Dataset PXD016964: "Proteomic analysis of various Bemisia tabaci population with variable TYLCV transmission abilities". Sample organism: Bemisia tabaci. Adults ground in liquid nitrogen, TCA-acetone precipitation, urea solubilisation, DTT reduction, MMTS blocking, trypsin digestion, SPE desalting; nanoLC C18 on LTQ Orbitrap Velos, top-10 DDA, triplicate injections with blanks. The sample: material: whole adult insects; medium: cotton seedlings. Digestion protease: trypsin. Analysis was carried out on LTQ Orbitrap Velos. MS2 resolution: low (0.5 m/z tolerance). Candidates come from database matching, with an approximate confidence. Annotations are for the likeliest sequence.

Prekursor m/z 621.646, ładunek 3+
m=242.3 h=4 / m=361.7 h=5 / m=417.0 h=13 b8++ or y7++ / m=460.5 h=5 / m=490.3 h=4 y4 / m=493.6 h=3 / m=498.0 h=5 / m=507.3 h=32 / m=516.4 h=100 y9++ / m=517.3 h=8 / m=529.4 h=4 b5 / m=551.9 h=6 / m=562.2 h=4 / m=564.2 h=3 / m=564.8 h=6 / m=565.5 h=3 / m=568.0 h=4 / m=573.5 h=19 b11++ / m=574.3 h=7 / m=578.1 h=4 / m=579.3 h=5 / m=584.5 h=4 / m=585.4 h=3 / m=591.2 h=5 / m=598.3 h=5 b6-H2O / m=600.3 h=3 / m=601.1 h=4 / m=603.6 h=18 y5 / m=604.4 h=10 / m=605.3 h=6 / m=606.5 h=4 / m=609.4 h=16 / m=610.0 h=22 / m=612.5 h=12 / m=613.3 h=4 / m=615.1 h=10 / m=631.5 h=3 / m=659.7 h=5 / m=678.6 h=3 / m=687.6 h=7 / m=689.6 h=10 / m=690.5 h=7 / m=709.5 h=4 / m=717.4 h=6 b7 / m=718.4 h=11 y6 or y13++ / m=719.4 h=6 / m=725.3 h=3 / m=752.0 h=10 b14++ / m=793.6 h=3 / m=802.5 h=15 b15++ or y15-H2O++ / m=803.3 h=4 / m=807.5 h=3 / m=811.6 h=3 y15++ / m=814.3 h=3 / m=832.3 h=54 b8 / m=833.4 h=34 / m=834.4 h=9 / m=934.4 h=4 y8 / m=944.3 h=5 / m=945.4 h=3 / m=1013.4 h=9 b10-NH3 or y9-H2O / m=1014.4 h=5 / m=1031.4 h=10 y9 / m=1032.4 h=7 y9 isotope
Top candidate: LKGETSTDPTDDLETLK [firm]
Mods: none | Elemental formula: C78H131N19O33 | Monoisotopic mass: 1861.9157 Da | Cleavages seen: 9 of 16 | Precursor neutral mass: 1861.916 Da | Order not shown by the fragments: L1-K2, G3-T5, S6-T7, T10-D11, T15-K17